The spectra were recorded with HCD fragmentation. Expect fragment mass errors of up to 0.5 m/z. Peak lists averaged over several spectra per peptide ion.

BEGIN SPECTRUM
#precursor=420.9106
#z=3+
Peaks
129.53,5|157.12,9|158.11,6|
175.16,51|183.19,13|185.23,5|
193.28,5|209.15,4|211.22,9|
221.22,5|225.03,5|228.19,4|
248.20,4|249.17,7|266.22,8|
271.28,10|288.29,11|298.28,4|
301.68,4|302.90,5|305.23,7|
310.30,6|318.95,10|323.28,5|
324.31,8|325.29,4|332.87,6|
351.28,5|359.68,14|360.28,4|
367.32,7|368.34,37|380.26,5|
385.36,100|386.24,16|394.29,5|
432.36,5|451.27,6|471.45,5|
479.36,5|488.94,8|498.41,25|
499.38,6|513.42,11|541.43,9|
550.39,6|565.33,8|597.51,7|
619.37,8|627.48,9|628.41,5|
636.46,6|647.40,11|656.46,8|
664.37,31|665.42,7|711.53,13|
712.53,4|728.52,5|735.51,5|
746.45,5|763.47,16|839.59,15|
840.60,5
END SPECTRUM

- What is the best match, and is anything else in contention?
  1) VGQHQNVIPLR [99%]

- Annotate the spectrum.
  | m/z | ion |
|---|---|
| 157.12 | b2 |
| 175.16 | y1 |
| 271.28 | y2-NH3 |
| 288.29 | y2 |
| 332.87 | b6++ |
| 367.32 | y3-H2O |
| 368.34 | y3-NH3 |
| 385.36 | y3 |
| 386.24 | y3 isotope |
| 488.94 | y8++ |
| 498.41 | y4 |
| 499.38 | y4 isotope |
| 550.39 | b5 |
| 597.51 | y5 |
| 647.40 | b6-NH3 |
| 664.37 | b6 |
| 665.42 | b6 isotope |
| 711.53 | y6 |
| 712.53 | y6 isotope |
| 746.45 | b7-NH3 |
| 763.47 | b7 |
| 839.59 | y7 |
| 840.60 | y7 isotope |

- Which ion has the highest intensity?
  m/z 385.36 is y3: the last 3 residues (PLR), charge 1+.

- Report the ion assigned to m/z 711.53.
  At m/z 711.53 the ion is y6, which denotes the last 6 residues (NVIPLR), charge 1+.